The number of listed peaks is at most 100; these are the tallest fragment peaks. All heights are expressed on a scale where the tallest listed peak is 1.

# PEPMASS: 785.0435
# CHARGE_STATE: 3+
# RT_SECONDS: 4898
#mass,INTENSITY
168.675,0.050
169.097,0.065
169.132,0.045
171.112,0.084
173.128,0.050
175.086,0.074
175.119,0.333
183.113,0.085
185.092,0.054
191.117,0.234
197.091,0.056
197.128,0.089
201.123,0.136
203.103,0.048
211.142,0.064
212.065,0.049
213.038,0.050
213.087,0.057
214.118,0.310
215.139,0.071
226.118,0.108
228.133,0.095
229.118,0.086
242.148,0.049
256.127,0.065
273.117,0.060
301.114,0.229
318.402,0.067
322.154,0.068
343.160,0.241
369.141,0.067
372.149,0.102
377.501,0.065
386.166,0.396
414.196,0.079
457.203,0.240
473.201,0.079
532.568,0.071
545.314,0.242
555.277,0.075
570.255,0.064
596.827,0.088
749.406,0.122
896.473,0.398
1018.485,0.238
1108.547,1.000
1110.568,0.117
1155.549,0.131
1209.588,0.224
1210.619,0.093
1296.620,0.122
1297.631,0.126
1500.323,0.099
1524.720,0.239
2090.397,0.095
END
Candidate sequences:
#1 [+43.0058]-IGGDAATTVNNSTPDFGFGGQKR [secure, 99%]
Modifications: carbamylation on the N-terminus; Formula: C99H153N31O36; Precursor error: -0.3 ppm; Intensity explained: 58%; Bond coverage: 11 of 22; From protein: Far upstream element-binding protein 2 (KHSRP, Q92945); Protein positions: 88-110; Organism: Homo sapiens; Measured neutral mass: 2352.109 Da; Residues the ladder does not order: I1-G2, G3-D4, A6-V9, P14-D15, G17-F18, G19-K22
Annotation:
int(TV-CO)	173.128
y1	175.119
int(TV-H2O)	183.113
int(PD-CO)	185.092
int(TV)	201.123
int(TT)	203.103
int(PD)	213.087
b2	214.118
int(GGDA)	301.114
b4	386.166
b5	457.203
y5	545.314
y7	749.406
y8	896.473
y10	1108.547
y11	1209.588
y12	1296.620
y12 13C	1297.631
y14	1524.720

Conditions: Species of origin: Homo sapiens. Experimental condition: material: cultured cells; fraction: HILIC fraction 13. Cleavage enzyme: trypsin. Ion dissociation was performed by HCD.